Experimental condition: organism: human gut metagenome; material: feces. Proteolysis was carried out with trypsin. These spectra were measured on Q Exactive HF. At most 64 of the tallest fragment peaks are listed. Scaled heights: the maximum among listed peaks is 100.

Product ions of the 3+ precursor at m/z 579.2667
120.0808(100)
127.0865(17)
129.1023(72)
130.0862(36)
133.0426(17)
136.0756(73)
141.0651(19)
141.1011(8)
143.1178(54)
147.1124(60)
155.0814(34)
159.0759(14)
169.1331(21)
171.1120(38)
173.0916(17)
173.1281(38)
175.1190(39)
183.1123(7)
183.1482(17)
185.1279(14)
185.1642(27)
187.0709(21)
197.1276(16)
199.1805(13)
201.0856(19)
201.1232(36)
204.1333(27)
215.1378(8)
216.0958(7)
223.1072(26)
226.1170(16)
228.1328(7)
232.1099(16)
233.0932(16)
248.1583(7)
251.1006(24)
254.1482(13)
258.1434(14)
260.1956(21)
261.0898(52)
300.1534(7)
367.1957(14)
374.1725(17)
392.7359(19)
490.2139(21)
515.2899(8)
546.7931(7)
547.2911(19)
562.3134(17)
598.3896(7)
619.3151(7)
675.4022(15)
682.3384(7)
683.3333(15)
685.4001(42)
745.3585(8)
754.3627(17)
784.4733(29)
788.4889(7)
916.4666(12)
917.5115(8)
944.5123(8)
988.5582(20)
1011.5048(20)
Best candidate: ADIDYGFAEANTTYGK
Match confidence: 90%
Modifications: none
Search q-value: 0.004
Neutral mass: 1734.778 Da
Annotated peaks:
120.0808,imm. F
129.1023,y1-H2O
130.0862,y1-NH3
136.0756,imm. Y
147.1124,y1
159.0759,a2
187.0709,b2
204.1333,y2
300.1534,b3
367.1957,y3
683.3333,y6
754.3627,y7